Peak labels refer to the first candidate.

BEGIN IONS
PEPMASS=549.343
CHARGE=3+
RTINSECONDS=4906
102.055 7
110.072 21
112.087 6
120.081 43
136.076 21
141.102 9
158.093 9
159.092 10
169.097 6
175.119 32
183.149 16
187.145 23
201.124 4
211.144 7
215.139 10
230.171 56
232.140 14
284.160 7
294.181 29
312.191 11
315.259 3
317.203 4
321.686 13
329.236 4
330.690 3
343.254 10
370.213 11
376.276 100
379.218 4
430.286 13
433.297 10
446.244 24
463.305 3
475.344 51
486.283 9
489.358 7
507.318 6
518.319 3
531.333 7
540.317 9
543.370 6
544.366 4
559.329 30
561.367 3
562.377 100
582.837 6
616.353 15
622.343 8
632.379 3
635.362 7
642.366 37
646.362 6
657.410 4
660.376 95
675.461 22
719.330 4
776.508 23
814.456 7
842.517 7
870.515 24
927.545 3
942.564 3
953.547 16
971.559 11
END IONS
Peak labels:
376.28 → y(1)+
562.38 → y(3)+
660.38 → b(4)+
230.17 → intact tag
475.34 → y(2)+
642.37 → b(4)-H2O+
559.33 → b(3)+
294.18 → internal ITP-H2O
870.52 → b(6)+
446.24 → b(2)+
187.15 → internal IT-CO
776.51 → y(5)+
675.46 → y(4)+
953.55 → b(7)-H2O+
183.15 → internal PI-CO
312.19 → internal ITP
971.56 → b(7)+
215.14 → internal IT
842.52 → a(6)+
531.33 → a(3)+
211.14 → internal PI
102.06 → immonium E
317.20 → b(1)+
201.12 → internal IS
544.37 → y(3)-H2O+
632.38 → a(4)+
Peptide: (tmt)-SEITPITISVK(tmt) (confidence 0.99)
PTMs: a TMT 6/10/11-plex tag on the N-terminus and a TMT 6/10/11-plex tag on K11; Taxon: Mus musculus; Measured neutral mass: 1645.007 Da; Cleavage: one end was not made by the enzyme; Residues whose order the peaks leave open: P5-I6

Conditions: Sample species: Mus musculus. Recorded for this sample: material: bone marrow myeloid progenitor cells (Lineage- Sca1- Kit+); genotypes mixed: control (Elp3 floxed) and Elp3-deficient (Elp3 floxed vav-iCre), 3 each. The protease used was trypsin. MS used: Q Exactive.